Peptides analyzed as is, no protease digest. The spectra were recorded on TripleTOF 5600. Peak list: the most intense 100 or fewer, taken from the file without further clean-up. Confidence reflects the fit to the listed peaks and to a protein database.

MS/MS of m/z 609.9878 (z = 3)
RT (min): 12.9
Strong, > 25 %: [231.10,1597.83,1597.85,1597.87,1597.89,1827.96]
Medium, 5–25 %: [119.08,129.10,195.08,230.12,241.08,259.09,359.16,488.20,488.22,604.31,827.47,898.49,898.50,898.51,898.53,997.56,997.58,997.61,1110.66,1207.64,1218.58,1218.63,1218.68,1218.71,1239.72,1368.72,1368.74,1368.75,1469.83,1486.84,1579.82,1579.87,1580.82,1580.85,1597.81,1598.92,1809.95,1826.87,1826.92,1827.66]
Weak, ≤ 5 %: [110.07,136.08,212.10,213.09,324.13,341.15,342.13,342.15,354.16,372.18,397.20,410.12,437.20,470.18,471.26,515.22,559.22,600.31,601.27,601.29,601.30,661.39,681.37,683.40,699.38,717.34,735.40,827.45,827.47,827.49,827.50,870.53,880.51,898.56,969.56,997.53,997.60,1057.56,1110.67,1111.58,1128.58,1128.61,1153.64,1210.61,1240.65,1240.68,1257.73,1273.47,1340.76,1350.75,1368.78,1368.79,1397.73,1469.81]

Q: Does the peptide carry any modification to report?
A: No, none to report.

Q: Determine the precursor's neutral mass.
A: 1826.942 Da, i.e. (m/z − 1.00728) × 3.

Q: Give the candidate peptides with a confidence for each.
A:
1) TQEEIVAKVREVSQPD (confident, 99%)

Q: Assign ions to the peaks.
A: 212.10 is b_2-H2O, 213.09 is b_2-NH3, 230.12 is b_2, 231.10 is y_2, 341.15 is b_3-H2O, 342.13 is b_3-NH3, 342.15 is b_3-H2O M+1, 359.16 is b_3, 372.18 is internal EEI, 470.18 is b_4-H2O, 488.20 is b_4, 601.29 is b_5, 604.31 is prec-NH3³⁺, 735.40 is b_13²⁺, 1057.56 is y_9, 1111.58 is y_10-NH3, 1128.61 is y_10, 1340.76 is y_12, 1469.81 is b_13, 1579.82 is b_14-H2O, 1580.82 is b_14-NH3, 1597.85 is b_14, 1827.96 is prec

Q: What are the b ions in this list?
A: b2, b3, b4, b5, b13 and b14.